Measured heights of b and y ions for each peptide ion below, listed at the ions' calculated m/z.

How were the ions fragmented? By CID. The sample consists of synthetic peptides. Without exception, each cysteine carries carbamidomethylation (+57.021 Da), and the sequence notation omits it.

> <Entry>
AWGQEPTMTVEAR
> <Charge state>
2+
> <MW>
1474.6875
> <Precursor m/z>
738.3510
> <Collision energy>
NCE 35
    m/z (Th)            I          ion
     246.156            4           y2
     258.124           11           b2
     315.145            6           b3
     375.199            8           y3
     404.205            1         y7²⁺
     443.204            7           b4
     474.267            6           y4
     517.253            1         y9²⁺
     572.246           36           b5
     575.315           12           y5
     581.282            5        y10²⁺
     609.793           23        y11²⁺
     669.299            3           b6
     702.832           10        y12²⁺
     706.355           11           y6
     770.347            3           b7
     807.403            3           y7
     901.387            8           b8
     904.456          100           y8
    1002.435            4           b9
    1033.498           31           y9
    1101.503            6          b10
    1161.557            4          y10
    1218.578           24          y11
    1230.546            6          b11
    1301.583            5          b12
    1404.658            1          y12

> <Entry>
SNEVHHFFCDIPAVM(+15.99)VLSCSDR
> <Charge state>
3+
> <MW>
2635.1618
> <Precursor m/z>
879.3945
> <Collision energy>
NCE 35
    m/z (Th)            I          ion
     269.108            1         y4²⁺
     284.130            1         b5²⁺
     290.146            2           y2
     331.125            1           b3
     369.166            2         y6²⁺
     377.178            4           y3
     426.193            2         b7²⁺
     430.193            3           b4
     492.218            3         y8²⁺
     537.209           16           y4
     541.752            5         y9²⁺
     567.252            4           b5
     577.271            4        y10²⁺
     579.743            5         b9²⁺
     624.241           42           y5
     625.797           69        y11²⁺
     637.256           64        b10²⁺
     682.339           12        y12²⁺
     693.798          100        b11²⁺
     704.311            6           b6
     737.325           37           y6
     742.325           17        b12²⁺
     777.843           15        b13²⁺
     827.378           38        b14²⁺
     836.393           37           y7
     851.379           46           b7
     893.402            8        y15²⁺
     900.895           14        b15²⁺
     950.429           39        b16²⁺
     966.936            6        y16²⁺
     983.428           25           y8
     998.448           11           b8
    1006.971           57        b17²⁺
    1035.466           10        y17²⁺
    1050.488           18        b18²⁺
    1082.497           14           y9
    1103.995            6        y18²⁺
    1130.503           10        b19²⁺
    1153.529           12        y19²⁺
    1153.534           12          y10
    1158.479            5           b9
    1174.019            8        b20²⁺
    1218.051            4        y20²⁺
    1231.532            8        b21²⁺
    1250.587           63          y11
    1273.505            6          b10
    1363.671            3          y12
    1386.590           48          b11
    1478.698            4          y13
    1483.642            1          b12
    1554.679            1          b13
    1638.728            1          y14
    1653.748            1          b14
    1932.865            1          y16

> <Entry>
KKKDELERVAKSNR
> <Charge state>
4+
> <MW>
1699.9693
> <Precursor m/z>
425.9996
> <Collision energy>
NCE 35
    m/z (Th)            I          ion
     129.102            5         b2²⁺
     145.085            1         y2²⁺
     168.768            1         y4³⁺
     175.119            3           y1
     188.601            2         y3²⁺
     192.447            1         y5³⁺
     193.150            1         b3²⁺
     210.459            1         b5³⁺
     225.470            1         y6³⁺
     248.153            1         b6³⁺
     250.663            3         b4²⁺
     252.648            1         y4²⁺
     257.197            2           b2
     277.503            5         y7³⁺
     288.167            1         y5²⁺
     289.162            3           y2
     315.184            2         b5²⁺
     320.518            1         y8³⁺
     337.701            3         y6²⁺
     343.201            1         b8³⁺
     358.212           18         y9³⁺
     371.727            2         b6²⁺
     376.194           18           y3
     376.224           18         b9³⁺
     385.292            3           b3
     399.903            4        b10³⁺
     401.226           22        y10³⁺
     415.751            6         y7²⁺
     436.248            1         b7²⁺
     439.569            7        y11³⁺
     442.602            4        b11³⁺
     471.612            3        b12³⁺
     480.273           14         y8²⁺
     482.267           40        y12³⁺
     500.319            4           b4
     504.289            6           y4
     509.626            1        b13³⁺
     514.298            2         b8²⁺
     524.965          100        y13³⁺
     536.815           13         y9²⁺
     563.833            1         b9²⁺
     575.326            1           y5
     599.351            5        b10²⁺
     601.336           14        y10²⁺
     629.362            1           b5
     658.849           15        y11²⁺
     663.399            1        b11²⁺
     674.394            1           y6
     706.915            1        b12²⁺
     722.897            9        y12²⁺
     742.446            1           b6
     786.944            1        y13²⁺
     830.495            1           y7
     871.488            1           b7
    1027.589            1           b8

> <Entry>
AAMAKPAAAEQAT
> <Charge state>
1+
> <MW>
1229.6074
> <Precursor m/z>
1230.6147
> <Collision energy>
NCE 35
    m/z (Th)            I          ion
     473.254            3           b5
     570.307            7           b6
     590.278            1           y6
     641.344           13           b7
     661.315            1           y7
     712.381           18           b8
     758.368          100           y8
     783.418           31           b9
     886.463           26           y9
     912.461           36          b10
     957.500           13          y10
    1040.519           49          b11
    1088.541           24          y11
    1111.556           96          b12
    1159.578            1          y12

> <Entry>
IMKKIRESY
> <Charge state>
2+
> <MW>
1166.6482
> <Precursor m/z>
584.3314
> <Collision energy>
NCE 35
    m/z (Th)            I          ion
     182.081            4           y1
     245.132            3           b2
     251.165            1         b4²⁺
     269.113            3           y2
     334.174           11         y5²⁺
     373.227            2           b3
     385.757            4         b6²⁺
     398.156            3           y3
     398.222            3         y6²⁺
     450.278            9         b7²⁺
     462.269           63         y7²⁺
     493.794          100         b8²⁺
     501.322            4           b4
     527.789           34         y8²⁺
     554.257           16           y4
     614.406            6           b5
     667.341           35           y5
     770.507            6           b6
     795.436           43           y6
     899.549            1           b7
     923.531           18           y7
     986.582            4           b8
    1054.571            2           y8

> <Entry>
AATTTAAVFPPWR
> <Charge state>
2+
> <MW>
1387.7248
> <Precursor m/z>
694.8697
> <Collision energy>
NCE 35
    m/z (Th)            I          ion
     244.129            1           b3
     345.177            1           b4
     361.198            1           y2
     401.224            1         y6²⁺
     446.225            1           b5
     458.251            2           y3
     472.261            1         y8²⁺
     517.262            3           b6
     522.785            1         y9²⁺
     555.304          100           y4
     573.309            1        y10²⁺
     588.299            5           b7
     623.833            2        y11²⁺
     659.351            2        y12²⁺
     687.367            4           b8
     702.372           36           y5
     801.441           11           y6
     834.436           43           b9
     872.478           13           y7
     931.488            2          b10
     943.515            7           y8
    1028.541            1          b11
    1044.562            3           y9
    1145.610            1          y10
    1214.620            2          b12
    1246.658            1          y11

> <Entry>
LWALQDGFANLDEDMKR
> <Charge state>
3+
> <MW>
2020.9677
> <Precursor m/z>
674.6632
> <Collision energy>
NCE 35
    m/z (Th)            I          ion
     275.144            1         y4²⁺
     300.171           10           b2
     303.214            1           y2
     339.666            1         y5²⁺
     371.208            4           b3
     397.179            1         y6²⁺
     434.254            1           y3
     484.292            1           b4
     546.261            1         y9²⁺
     549.281            1           y4
     612.350            1           b5
     619.795            1        y10²⁺
     648.306            5        y11²⁺
     678.324            1           y5
     705.820            6        y12²⁺
     727.377            1           b6
     769.849           11        y13²⁺
     784.399            1           b7
     793.351            1           y6
     826.391           17        y14²⁺
     861.909          100        y15²⁺
     906.435            1           y7
     924.435            1        b16²⁺
     931.467            1           b8
     954.949            5        y16²⁺
    1002.504            1           b9
    1020.478            1           y8
    1091.515            1           y9
    1116.547            1          b10
    1229.631            1          b11
    1238.583            1          y10
    1295.605            1          y11
    1344.658            1          b12
    1410.632            1          y12
    1473.701            1          b13
    1719.768            1          b15

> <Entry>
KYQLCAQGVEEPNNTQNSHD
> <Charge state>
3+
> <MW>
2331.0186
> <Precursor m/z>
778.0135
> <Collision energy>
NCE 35
    m/z (Th)            I          ion
     271.104            3           y2
     292.166            1           b2
     351.146            3         y6²⁺
     358.136            4           y3
     420.224            4           b3
     472.179           11           y4
     475.232           48         b8²⁺
     513.715          100         y9²⁺
     524.766           17         b9²⁺
     533.308           12           b4
     578.237           16        y10²⁺
     589.287           34        b10²⁺
     600.237           13           y5
     653.808           57        b11²⁺
     692.292            3        y12²⁺
     693.339           20           b5
     701.285           13           y6
     720.803           23        y13²⁺
     759.356           25        b13²⁺
     764.376           11           b6
     815.328            9           y7
     816.378           21        b14²⁺
     820.351            4        y15²⁺
     866.902            7        b15²⁺
     892.435           27           b7
     900.366            3        y16²⁺
     929.371           10           y8
     930.931            9        b16²⁺
     949.456            9           b8
     956.908            6        y17²⁺
     987.952            8        b17²⁺
    1020.937            1        y18²⁺
    1026.424           90           y9
    1031.468            2        b18²⁺
    1048.524           24           b9
    1102.469            3        y19²⁺
    1155.466           15          y10
    1177.567           30          b10
    1284.509           13          y11
    1306.610           42          b11
    1383.577            1          y12

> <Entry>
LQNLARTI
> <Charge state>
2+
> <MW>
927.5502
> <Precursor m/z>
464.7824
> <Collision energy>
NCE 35
    m/z (Th)            I          ion
     132.102            1           y1
     233.150            8           y2
     242.150           45           b2
     287.190            1         y5²⁺
     344.211            1         y6²⁺
     348.711            4         b6²⁺
     356.193           15           b3
     389.251           12           y3
     399.235           23         b7²⁺
     408.240           11         y7²⁺
     460.288            8           y4
     469.277            5           b4
     540.314            4           b5
     573.372           16           y5
     687.415          100           y6
     696.415           12           b6
     797.463            5           b7
     815.473            2           y7

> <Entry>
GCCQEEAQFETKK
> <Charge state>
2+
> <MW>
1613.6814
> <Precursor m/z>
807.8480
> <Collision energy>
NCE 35
    m/z (Th)            I          ion
     275.208            4           y2
     376.255           27           y3
     378.090            9           b3
     426.235            1         y7²⁺
     505.298           21           y4
     506.149           11           b4
     555.277            1         y9²⁺
     619.307            4        y10²⁺
     635.191           17           b5
     652.366           61           y5
     699.322          100        y11²⁺
     734.795            1        b12²⁺
     764.234           17           b6
     779.337           13        y12²⁺
     780.425           38           y6
     835.271           13           b7
     851.462           71           y7
     963.329           21           b8
     980.505           70           y8
    1109.547           61           y9
    1110.398           40           b9
    1237.606           24          y10
    1239.441           21          b10
    1340.488           10          b11
    1397.637           19          y11
    1468.583            6          b12

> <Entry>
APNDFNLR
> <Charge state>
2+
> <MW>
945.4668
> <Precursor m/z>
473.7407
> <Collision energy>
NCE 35
    m/z (Th)            I          ion
     169.097            3           b2
     175.119            2           y1
     275.161            1         y4²⁺
     283.140            1           b3
     288.203            2           y2
     332.674            1         y5²⁺
     389.696            4         y6²⁺
     398.167            6           b4
     402.246            6           y3
     438.222          100         y7²⁺
     545.235            1           b5
     549.314           15           y4
     659.278            1           b6
     664.341           11           y5
     772.362            1           b7
     778.384           25           y6
     875.437            1           y7

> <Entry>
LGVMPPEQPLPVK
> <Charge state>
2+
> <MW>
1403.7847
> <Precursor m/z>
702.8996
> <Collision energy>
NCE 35
    m/z (Th)            I          ion
     246.181            1           y2
     270.181           11           b3
     341.218            1         y6²⁺
     343.234            5           y3
     401.222           13           b4
     454.266            1         y8²⁺
     456.318            1           y4
     498.274            2           b5
     502.792           74         y9²⁺
     553.371            4           y5
     568.313           25        y10²⁺
     595.327            1           b6
     617.847            1        y11²⁺
     646.358            1        y12²⁺
     681.429            1           y6
     724.370            1           b7
     810.472            1           y7
     852.428            3           b8
     907.525            8           y8
     949.481            1           b9
    1004.578          100           y9
    1062.565            7          b10
    1135.618            5          y10
    1159.618            1          b11
    1234.686            1          y11
    1258.686            2          b12
    1291.708            1          y12

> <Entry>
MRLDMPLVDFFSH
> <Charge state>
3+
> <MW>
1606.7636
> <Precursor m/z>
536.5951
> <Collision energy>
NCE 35
    m/z (Th)            I          ion
     156.077            2           y1
     195.592            1         y3²⁺
     201.120            1         b3²⁺
     243.109            6           y2
     258.634            1         b4²⁺
     269.126            1         y4²⁺
     288.149            1           b2
     324.154            2         b5²⁺
     326.640            3         y5²⁺
     372.680           45         b6²⁺
     376.174           32         y6²⁺
     390.177           18           y3
     401.233            1           b3
     429.222           46         b7²⁺
     478.756           94         b8²⁺
     481.243           36         y8²⁺
     516.260            3           b4
     536.270            1         b9²⁺
     546.763            1         y9²⁺
     604.276            1        y10²⁺
     609.804           20        b10²⁺
     647.300           32           b5
     652.273          100           y5
     683.338            7        b11²⁺
     744.353            1           b6
     751.341           54           y6
     857.437           37           b7
     864.425            5           y7
     956.506            2           b8
     961.478            2           y8
    1071.533            2           b9
    1092.518            1           y9
    1218.601            1          b10